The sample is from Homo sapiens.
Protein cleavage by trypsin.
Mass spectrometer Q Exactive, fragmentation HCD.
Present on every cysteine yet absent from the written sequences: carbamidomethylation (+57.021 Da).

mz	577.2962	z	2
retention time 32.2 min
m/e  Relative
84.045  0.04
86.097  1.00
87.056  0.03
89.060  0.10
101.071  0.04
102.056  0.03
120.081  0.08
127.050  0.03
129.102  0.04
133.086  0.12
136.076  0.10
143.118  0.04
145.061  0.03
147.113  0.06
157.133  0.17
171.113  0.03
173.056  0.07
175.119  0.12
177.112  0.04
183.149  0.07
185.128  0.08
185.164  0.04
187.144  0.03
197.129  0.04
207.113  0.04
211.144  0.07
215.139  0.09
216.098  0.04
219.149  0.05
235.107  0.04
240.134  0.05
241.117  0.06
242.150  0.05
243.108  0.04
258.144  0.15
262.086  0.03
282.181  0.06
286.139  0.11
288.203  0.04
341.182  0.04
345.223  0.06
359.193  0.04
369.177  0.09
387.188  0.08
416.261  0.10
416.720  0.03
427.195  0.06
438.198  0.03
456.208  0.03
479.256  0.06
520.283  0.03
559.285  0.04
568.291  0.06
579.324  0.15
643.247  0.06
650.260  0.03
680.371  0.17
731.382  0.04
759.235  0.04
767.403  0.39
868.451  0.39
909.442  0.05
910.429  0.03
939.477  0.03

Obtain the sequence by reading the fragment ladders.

Taking the precursor at m/z 577.2962 with its charge of 2+, we get a neutral mass of 1152.578 Da.

Here is the y series, read from the C-terminus and starting from water plus a proton (19.018):
y1 175.119: +156.101 = R
y2 288.203: +113.084 = L/I
y3 345.223: +57.020 = G
y4 416.261: +71.038 = A
y5 579.324: +163.063 = Y
y6 680.371: +101.047 = T
y7 767.403: +87.032 = S
y8 868.451: +101.048 = T
Between the last y ion and the whole peptide (MH+): 285.13 = perhaps E + R, or V + W (order unknown)

b series (read from the N-terminus; start 1.007, a proton):
b2 173.056: +172.049 = perhaps D + G (order unknown)
b3 286.139: +113.083 = L/I
b4 387.188: +101.049 = T

Putting the steps together: [172.049]LTSTYAGLR. This is not a full sequence. Leu and Ile weigh the same, so both are written L.

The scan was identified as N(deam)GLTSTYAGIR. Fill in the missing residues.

172.049: N(deam)G, 172.048 by calculation
Whole peptide: calculated 1152.578 Da, measured 1152.578.

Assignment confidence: 0.98
Matched peaks:
immonium L/I	86.097
y(8)	868.451
y(7)	767.403
y(6)	680.371
a(3)	258.144
y(5)	579.324
y(1)	175.119
b(3)	286.139
immonium Y	136.076
y(4)	416.261
int. LT	215.139
b(4)-18	369.177
b(4)	387.188
b(2)	173.056
y(3)	345.223
parent-18(2+)	568.291
int. AGI	242.150
a(4)	359.193
int. YA-28	207.113
y(2)	288.203
int. GL-28	143.118
int. YA	235.107
int. LT-18	197.129
int. GL	171.113
int. LT-28	187.144
a(2)	145.061
b(5)-18	456.208